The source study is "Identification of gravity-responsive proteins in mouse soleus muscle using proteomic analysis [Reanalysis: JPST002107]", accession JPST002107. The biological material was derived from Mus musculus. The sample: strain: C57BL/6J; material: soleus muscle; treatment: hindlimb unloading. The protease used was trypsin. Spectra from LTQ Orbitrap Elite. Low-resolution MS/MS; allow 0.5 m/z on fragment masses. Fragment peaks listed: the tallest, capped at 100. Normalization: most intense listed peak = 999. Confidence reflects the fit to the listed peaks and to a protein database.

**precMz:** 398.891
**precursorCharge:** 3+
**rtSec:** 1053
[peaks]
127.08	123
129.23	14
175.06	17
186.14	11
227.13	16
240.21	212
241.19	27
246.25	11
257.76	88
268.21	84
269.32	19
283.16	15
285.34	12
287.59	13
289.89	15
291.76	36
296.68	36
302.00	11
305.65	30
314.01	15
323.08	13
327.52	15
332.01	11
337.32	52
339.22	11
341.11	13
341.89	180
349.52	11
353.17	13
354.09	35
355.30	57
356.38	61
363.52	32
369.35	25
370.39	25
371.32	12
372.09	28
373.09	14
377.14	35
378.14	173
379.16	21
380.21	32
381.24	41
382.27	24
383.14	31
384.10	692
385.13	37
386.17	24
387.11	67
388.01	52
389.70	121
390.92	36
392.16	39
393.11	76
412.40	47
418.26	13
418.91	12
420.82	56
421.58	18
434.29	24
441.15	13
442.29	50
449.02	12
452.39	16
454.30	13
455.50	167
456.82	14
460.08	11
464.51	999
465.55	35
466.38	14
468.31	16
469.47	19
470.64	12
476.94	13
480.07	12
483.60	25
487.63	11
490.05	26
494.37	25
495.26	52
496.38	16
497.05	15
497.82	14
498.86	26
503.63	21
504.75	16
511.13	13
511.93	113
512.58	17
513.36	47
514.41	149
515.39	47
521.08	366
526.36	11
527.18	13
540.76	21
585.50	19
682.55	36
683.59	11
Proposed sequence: [Carbamidomethyl]-PLSGTPAPNKR (prob. 0.80)
Fragment assignments: {"y(4)": 514.41, "y(6)": 682.55, "y(8)^2+": 420.82, "y(9)^2+": 464.51, "y(10)^2+": 521.08, "b(2)": 268.21, "b(3)": 355.30, "b(5)": 513.36, "b(8)^2+": 389.70, "y(9)-H2O^2+": 455.50, "y(10)-H2O^2+": 511.93, "b(3)-H2O": 337.32, "a(1)": 127.08, "a(2)": 240.21, "y(4) iso1": 515.39, "y(6) iso1": 683.59}